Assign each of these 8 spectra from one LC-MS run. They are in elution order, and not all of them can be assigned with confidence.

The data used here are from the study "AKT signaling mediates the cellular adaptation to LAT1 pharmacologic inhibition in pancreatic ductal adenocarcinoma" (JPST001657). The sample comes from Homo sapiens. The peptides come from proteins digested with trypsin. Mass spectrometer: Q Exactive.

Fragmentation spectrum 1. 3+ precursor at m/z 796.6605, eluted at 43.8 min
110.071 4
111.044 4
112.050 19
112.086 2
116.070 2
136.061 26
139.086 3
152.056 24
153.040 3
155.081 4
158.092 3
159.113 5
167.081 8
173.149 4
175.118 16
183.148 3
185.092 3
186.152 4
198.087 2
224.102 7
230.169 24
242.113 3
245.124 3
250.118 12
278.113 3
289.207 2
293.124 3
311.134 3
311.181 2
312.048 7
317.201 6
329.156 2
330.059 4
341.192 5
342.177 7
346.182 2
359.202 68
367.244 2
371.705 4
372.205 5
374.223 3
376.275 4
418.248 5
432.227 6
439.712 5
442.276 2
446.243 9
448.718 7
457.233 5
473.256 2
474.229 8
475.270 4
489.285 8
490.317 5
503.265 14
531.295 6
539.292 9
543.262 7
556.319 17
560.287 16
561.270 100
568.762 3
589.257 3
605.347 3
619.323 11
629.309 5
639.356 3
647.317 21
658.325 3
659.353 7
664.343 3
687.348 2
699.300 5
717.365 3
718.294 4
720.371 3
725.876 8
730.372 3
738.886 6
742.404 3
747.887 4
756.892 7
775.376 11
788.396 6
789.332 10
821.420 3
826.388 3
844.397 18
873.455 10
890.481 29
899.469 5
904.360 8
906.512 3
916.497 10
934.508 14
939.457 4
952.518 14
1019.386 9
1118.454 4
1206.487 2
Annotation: imm. R-NH3 (112.086); y1-NH3 (158.092); y1 (175.118); internal PGS-H2O (224.102); whole tag (230.169); internal PGS (242.113); y2-NH3 (245.124); y3-H2O (341.192); y3-NH3 (342.177); y3 (359.202); b2 (374.223); y4 (474.229); a3 (475.270); b3 (503.265); b4 (560.287); y5 (589.257); a5 (619.323); b5-H2O (629.309); b5 (647.317); y6 (718.294); b6 (775.376); y7 (789.332); b7-H3PO4 (844.397); y8 (904.360); y9 (1019.386); y10 (1118.454)
Peptide call: [TMT6plex]-GSEGSQS[Phospho]PGSSVDDAEDDPSR
Chance of being right: 90%
Share of listed intensity explained: 35%
Organism: Homo sapiens
Observed mass: 2386.960 Da

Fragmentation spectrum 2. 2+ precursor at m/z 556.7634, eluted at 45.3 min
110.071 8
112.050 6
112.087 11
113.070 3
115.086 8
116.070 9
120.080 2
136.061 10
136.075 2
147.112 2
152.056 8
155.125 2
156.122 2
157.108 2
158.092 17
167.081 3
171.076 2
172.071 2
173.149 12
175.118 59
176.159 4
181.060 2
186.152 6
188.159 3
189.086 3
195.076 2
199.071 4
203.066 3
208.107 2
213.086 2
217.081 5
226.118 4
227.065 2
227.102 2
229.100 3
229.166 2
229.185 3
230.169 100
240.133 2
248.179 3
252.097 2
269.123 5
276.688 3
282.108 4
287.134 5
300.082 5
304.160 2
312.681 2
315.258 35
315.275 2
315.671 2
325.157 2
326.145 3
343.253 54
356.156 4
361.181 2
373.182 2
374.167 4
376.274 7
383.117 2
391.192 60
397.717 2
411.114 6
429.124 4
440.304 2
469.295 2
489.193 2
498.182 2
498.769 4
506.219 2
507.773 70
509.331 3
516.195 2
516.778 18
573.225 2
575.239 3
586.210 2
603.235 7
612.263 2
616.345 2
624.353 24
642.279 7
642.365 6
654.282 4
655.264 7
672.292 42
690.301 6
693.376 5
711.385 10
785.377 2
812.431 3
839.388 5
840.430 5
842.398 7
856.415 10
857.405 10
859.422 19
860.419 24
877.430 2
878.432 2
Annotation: imm. R-NH3 (112.087); y1-H2O (157.108); y1-NH3 (158.092); y1 (175.118); internal SE-CO (189.086); internal SE-H2O (199.071); internal DS (203.066); internal SE (217.081); whole tag (230.169); y2-NH3 (287.134); y2 (304.160); a1 (315.258); b1 (343.253); y3-H2O (373.182); y3-NH3 (374.167); y3 (391.192); b2 (440.304); y4-NH3 (489.193); y4 (506.219); p-H3PO4++ (507.773); b3-H3PO4 (509.331); y5-H3PO4 (575.239); b4-H3PO4 (624.353); y6-H3PO4 (672.292); b5-H3PO4 (711.385); b6-H3PO4 (840.430)
Peptide call: [TMT6plex]-LPS[Phospho]DSER
Chance of being right: 99%
Share of listed intensity explained: 61%
Organism: Homo sapiens
Observed mass: 1111.512 Da

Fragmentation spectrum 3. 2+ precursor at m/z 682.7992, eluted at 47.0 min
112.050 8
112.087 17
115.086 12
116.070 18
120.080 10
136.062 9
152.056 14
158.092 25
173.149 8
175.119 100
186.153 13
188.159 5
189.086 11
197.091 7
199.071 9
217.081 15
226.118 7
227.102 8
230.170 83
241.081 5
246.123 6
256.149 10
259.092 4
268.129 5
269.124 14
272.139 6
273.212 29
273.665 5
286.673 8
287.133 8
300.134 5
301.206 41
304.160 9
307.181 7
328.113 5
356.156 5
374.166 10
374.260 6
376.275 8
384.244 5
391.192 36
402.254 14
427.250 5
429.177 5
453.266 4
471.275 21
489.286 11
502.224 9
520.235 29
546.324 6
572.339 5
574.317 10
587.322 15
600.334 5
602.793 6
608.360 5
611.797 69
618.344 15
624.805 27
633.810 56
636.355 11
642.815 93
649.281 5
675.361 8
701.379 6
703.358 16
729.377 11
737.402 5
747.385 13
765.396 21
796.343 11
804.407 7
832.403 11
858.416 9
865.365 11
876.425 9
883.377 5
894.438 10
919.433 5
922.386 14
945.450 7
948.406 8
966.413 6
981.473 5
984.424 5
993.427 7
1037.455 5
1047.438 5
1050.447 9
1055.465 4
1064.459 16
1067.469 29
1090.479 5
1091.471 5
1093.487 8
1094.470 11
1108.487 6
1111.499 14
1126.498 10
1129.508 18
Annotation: imm. R-NH3 (112.087); imm. F (120.080); y1-NH3 (158.092); y1 (175.119); whole tag (230.170); a1 (273.212); y2-NH3 (287.133); b1 (301.206); y2 (304.160); y3-NH3 (374.166); a2 (374.260); b2-H2O (384.244); y3 (391.192); b2 (402.254); b3-H3PO4 (471.275); y4-H2O (502.224); y4 (520.235); b4-H3PO4 (618.344); p-H3PO4++ (633.810); y5 (649.281); b5-H3PO4 (747.385); y6 (796.343); y7-H3PO4 (865.365); b6-H3PO4 (876.425); y8-H3PO4 (966.413)
Peptide call: [TMT6plex]-ATS[Phospho]FEESER
Chance of being right: 95%
Share of listed intensity explained: 41%
Organism: Homo sapiens
Observed mass: 1363.584 Da

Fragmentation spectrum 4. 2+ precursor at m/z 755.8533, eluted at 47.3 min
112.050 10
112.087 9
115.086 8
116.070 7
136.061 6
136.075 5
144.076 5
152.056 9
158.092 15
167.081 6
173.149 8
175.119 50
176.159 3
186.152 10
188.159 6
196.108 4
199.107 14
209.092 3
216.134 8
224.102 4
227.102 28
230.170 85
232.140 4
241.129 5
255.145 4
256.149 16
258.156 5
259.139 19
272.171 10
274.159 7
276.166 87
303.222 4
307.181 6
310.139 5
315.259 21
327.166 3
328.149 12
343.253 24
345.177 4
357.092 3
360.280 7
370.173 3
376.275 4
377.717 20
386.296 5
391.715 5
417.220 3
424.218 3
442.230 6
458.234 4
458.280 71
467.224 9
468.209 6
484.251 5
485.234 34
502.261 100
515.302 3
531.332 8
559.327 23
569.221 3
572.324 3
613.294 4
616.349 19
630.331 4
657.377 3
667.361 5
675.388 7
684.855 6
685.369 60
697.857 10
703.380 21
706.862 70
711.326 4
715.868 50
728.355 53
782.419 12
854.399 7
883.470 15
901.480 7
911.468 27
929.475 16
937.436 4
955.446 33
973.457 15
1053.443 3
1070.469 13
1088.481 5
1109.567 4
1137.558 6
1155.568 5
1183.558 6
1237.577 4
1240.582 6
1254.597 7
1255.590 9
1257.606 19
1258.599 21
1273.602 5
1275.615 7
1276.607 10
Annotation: imm. R-NH3 (112.087); y1-NH3 (158.092); y1 (175.119); internal PE-CO (199.107); internal PE-H2O (209.092); internal PE (227.102); whole tag (230.170); y2-H2O (258.156); y2-NH3 (259.139); y2 (276.166); internal PET-H2O (310.139); a1 (315.259); internal PET (328.149); b1 (343.253); b2 (458.280); y4-H2O (484.251); y4-NH3 (485.234); y4 (502.261); a3 (531.332); b3 (559.327); y5-H2O (613.294); b4 (616.349); b5-H3PO4 (685.369); p-H3PO4++ (706.862); y6-NH3 (711.326); y6 (728.355); b6-H3PO4 (782.419); y8-H3PO4 (854.399); b7-H3PO4 (911.468); y9-H3PO4 (955.446); y10-H3PO4 (1070.469); b8-H2O (1088.481); b9-H3PO4 (1137.558)
Peptide call: [TMT6plex]-LDTGS[Phospho]PEPETR
Chance of being right: 99%
Share of listed intensity explained: 64%
Organism: Homo sapiens
Observed mass: 1509.692 Da

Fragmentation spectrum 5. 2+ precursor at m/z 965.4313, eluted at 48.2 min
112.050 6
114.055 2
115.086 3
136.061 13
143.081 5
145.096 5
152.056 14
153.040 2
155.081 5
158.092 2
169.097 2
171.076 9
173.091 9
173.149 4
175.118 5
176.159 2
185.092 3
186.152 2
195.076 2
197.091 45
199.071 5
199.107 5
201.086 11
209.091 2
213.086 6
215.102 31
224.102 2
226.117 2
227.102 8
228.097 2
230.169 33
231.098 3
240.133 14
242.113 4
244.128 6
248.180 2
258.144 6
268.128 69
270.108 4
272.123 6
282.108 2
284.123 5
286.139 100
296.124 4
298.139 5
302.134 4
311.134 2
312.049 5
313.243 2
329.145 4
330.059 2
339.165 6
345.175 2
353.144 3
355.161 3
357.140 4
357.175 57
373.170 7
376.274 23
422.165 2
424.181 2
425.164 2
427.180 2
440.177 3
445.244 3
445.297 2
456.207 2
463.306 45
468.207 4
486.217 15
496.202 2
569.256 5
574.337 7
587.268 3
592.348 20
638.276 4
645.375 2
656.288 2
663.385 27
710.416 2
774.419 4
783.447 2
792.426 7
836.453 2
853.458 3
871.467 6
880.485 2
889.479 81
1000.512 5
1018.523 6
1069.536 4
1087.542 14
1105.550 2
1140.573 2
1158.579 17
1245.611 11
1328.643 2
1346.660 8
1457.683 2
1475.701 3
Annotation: b1 (114.055); internal AA-CO (115.086); internal AA (143.081); internal TA-CO (145.096); internal TA-H2O (155.081); internal TA (173.091); b2-H2O (197.091); internal EP-CO (199.107); internal AE (201.086); internal EP-H2O (209.091); internal ET-H2O (213.086); b2 (215.102); internal TAA-H2O (226.117); internal EP (227.102); whole tag (230.169); internal ET (231.098); internal TAA (244.128); a3 (258.144); b3-H2O (268.128); internal AAE (272.123); internal AET-H2O (284.123); b3 (286.139); internal PEA (298.139); internal AET (302.134); b4-H2O (339.165); b4 (357.175); internal TAAE (373.170); y1 (376.274); internal EPEA (427.180); y2-H2O (445.297); y2 (463.306); b5-H2O (468.207); b5 (486.217); b6-H2O (569.256); y3-H2O (574.337); b6 (587.268); y3 (592.348); y4-H2O (645.375); b7-H2O (656.288); y4 (663.385); y5-H2O (774.419); y5 (792.426); y6-H2O (871.467); y6 (889.479); y7-H2O (1000.512); y7 (1018.523); y8-H3PO4 (1087.542); y9-H3PO4 (1158.579); y10-H3PO4 (1245.611); y11-H3PO4 (1346.660); y12-H3PO4 (1475.701)
Peptide call: [Acetyl]-ATAAETSAS[Phospho]EPEAESK[TMT6plex]
Chance of being right: 90%
Not ruled out: [Acetyl]-ATAAETS[Phospho]ASEPEAESK[TMT6plex] (confidence 10%)
These differ only in where the modification sits.
Share of listed intensity explained: 82%
Organism: Homo sapiens
Observed mass: 1928.848 Da

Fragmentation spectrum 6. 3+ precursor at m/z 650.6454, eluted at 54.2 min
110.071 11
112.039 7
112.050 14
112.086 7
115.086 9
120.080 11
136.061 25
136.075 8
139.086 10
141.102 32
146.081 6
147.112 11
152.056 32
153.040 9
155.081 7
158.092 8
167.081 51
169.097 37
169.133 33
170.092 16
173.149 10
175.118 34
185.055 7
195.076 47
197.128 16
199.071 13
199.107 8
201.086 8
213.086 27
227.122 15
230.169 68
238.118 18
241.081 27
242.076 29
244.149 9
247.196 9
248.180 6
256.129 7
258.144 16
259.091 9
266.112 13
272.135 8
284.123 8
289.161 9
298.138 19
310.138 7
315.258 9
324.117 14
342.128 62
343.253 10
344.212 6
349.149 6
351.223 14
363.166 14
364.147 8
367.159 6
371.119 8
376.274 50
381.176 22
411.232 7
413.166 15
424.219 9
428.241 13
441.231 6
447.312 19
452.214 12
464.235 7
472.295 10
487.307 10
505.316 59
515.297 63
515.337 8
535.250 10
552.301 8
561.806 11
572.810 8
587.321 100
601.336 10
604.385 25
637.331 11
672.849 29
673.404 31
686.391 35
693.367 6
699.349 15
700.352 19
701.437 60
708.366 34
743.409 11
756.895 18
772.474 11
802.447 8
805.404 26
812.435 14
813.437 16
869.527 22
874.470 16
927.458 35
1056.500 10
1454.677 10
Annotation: whole tag (230.169); b2-H2O (241.081); b2 (259.091); b3-H2O (342.128); y4++ (351.223); y1 (376.274); b4-H2O (413.166); y2-H2O (487.307); y2 (505.316); y3 (604.385); y4 (701.437); y5 (772.474); y6 (869.527)
Peptide call: [Acetyl]-SETAPAETAT[Phospho]PAPVEK[TMT6plex]
Chance of being right: 40%
Not ruled out: [Acetyl]-SET[Phospho]APAETATPAPVEK[TMT6plex] (confidence 35%); [Acetyl]-SETAPAET[Phospho]ATPAPVEK[TMT6plex] (confidence 10%)
These differ only in where the modification sits.
Organism: Homo sapiens
Observed mass: 1948.914 Da

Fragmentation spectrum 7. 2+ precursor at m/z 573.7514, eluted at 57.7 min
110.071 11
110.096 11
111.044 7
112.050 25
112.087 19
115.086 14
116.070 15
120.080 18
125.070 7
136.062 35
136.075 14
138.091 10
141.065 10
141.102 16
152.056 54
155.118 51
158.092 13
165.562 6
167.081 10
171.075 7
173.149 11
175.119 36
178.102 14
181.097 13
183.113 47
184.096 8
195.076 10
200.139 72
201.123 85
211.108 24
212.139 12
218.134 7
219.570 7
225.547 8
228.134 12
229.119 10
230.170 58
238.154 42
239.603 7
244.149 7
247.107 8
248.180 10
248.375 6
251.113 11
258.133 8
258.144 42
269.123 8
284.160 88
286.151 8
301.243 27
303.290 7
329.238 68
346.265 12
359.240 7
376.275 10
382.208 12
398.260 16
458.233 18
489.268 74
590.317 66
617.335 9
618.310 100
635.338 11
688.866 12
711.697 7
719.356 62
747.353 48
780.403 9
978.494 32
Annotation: y2-H3PO4 (201.123); whole tag (230.170); a1 (301.243); b1 (329.238); b2 (489.268); a3 (590.317); b3 (618.310); a4 (719.356); b4 (747.353)
Peptide call: [TMT6plex]-VC[Carbamidomethyl]EETS[Phospho]L
Chance of being right: 75%
Not ruled out: [TMT6plex]-VC[Carbamidomethyl]EET[Phospho]SL (confidence 5%)
These differ only in where the modification sits.
Organism: Homo sapiens
Observed mass: 1145.488 Da

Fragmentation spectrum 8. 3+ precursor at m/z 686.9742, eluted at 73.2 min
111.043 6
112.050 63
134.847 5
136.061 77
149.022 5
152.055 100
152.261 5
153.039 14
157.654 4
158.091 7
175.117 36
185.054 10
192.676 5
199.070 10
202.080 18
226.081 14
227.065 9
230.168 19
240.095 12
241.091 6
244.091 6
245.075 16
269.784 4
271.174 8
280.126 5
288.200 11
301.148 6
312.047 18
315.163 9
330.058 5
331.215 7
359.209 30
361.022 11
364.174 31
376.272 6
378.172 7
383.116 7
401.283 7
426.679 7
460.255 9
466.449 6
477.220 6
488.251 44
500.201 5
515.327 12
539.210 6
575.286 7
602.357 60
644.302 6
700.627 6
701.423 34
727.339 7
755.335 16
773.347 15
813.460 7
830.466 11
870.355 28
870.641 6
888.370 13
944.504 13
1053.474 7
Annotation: y1-NH3 (158.091); y1 (175.117); whole tag (230.168); y2-NH3 (271.174); y2 (288.200); internal VSN (301.148); internal SNI (315.163); a1 (331.215); b1 (359.209); y3 (401.283); a2 (460.255); b2 (488.251); y4 (515.327); b3 (575.286); y5 (602.357); b4-H3PO4 (644.302); y6 (701.423); b5-H3PO4 (773.347); y7 (830.466); b6-H3PO4 (888.370); y8 (944.504)
Peptide call: [TMT6plex]-EESS[Phospho]EDENEVSNILR
Chance of being right: 90%
Not ruled out: [TMT6plex]-EES[Phospho]SEDENEVSNILR (confidence 5%)
These differ only in where the modification sits.
Share of listed intensity explained: 39%
Organism: Homo sapiens
Observed mass: 2057.901 Da